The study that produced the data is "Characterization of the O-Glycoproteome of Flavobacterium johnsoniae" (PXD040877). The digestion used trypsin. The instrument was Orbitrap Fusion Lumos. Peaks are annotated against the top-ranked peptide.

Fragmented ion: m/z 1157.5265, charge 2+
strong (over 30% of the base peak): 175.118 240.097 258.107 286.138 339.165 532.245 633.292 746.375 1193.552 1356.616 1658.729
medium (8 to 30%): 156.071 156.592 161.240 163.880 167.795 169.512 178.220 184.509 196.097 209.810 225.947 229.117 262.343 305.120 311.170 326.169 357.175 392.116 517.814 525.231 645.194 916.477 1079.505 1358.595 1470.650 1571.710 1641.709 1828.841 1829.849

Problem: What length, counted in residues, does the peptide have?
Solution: 20 residues.

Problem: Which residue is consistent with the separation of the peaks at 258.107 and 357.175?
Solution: The step is 99.068; valine (V) has residue mass 99.068 and matches it.

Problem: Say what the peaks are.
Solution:
175.118: y(1)
532.245: y(4)
633.292: y(5)
746.375: y(6)
916.477: y(8)
1079.505: y(9)
1193.552: y(10)
1356.616: y(11)
1470.650: y(12)
1571.710: y(13)
1658.729: y(14)
1828.841: y(16)
258.107: b(2)
357.175: b(3)
1641.709: y(14)-NH3
240.097: b(2)-H2O
339.165: b(3)-H2O
525.231: b(5)-H2O
229.117: internal-VE
286.138: internal-VEG
1829.849: y(16) isotope

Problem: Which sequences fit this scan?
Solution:
#1 EQVEGISTNYNM(diox)GLITNNER (0.90)

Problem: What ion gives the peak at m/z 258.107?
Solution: m/z 258.107 is labelled b(2), which refers to the first 2 residues (EQ), charge 1+.

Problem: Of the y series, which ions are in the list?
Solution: y1, y4, y5, y6, y8, y9, y10, y11, y12, y13, y14 and y16.

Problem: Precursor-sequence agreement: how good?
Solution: The theoretical value, m/z 1157.5344, yields a relative error of -6.8 ppm.

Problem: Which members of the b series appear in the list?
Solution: b2 and b3.